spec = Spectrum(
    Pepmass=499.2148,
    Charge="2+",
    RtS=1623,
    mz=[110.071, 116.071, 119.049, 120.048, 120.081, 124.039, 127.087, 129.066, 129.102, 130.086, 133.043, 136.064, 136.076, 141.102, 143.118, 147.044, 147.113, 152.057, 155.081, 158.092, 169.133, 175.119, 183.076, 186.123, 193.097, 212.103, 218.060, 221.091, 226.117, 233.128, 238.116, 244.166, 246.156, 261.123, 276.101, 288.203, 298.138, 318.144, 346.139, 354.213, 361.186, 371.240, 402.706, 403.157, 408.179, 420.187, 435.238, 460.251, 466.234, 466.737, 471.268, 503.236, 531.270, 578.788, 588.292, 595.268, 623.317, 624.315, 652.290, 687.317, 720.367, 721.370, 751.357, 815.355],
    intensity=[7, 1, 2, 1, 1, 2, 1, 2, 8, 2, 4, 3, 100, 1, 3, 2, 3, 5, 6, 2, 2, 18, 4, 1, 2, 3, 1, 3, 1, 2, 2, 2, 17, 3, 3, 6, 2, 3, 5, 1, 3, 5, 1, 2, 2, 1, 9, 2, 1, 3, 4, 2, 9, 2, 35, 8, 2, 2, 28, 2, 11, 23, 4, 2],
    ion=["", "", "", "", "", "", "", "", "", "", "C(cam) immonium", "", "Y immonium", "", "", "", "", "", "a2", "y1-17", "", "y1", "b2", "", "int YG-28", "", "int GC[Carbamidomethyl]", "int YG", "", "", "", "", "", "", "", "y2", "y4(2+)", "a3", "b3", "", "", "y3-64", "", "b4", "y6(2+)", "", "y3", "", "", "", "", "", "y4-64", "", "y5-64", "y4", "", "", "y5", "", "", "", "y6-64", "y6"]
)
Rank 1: [Glu->pyro-Glu]-EAYGC[Carbamidomethyl]M[Oxidation]IR - likely
Observed mass: 996.415 Da

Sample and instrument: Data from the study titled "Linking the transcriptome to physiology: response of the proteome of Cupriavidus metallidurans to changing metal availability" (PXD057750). This sample is of Cupriavidus metallidurans CH34 origin. Experimental condition: medium: Tris-buffered mineral salt medium with sodium gluconate. The proteins were cleaved with trypsin. Spectra were recorded on Orbitrap Exploris 480 using HCD fragmentation.